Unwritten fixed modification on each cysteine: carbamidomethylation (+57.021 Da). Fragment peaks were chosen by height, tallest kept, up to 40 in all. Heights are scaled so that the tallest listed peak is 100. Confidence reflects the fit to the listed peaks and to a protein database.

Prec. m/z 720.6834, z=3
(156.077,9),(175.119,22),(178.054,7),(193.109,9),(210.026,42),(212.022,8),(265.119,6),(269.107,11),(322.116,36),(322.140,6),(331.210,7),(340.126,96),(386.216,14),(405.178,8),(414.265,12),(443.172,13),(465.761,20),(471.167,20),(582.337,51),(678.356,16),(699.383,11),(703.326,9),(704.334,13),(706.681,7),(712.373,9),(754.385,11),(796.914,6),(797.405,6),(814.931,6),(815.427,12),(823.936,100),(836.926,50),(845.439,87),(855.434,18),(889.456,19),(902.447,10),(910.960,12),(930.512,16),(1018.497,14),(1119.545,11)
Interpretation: SDHMPYGGVK(carb)DSGLGREGVR [possible, 40%]; or other [possible, 60%]
Precursor neutral mass: 2159.028 Da
Labelled peaks:
175.119: y1
269.107: int. HM
322.116: b3-H2O
331.210: y3
340.126: b3
443.172: a4
465.761: y9++
471.167: b4
678.356: y13-NH3++
796.914: y15++
836.926: y16-NH3++
845.439: y16++
902.447: y17-NH3++
910.960: y17++
930.512: y9

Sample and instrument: The sample derives from Candidatus Nitrospira inopinata. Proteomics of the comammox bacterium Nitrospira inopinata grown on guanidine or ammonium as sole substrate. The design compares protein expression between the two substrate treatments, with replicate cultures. Peptides were produced with trypsin as the protease. MS2 spectra: HCD, acquired on Q Exactive HF.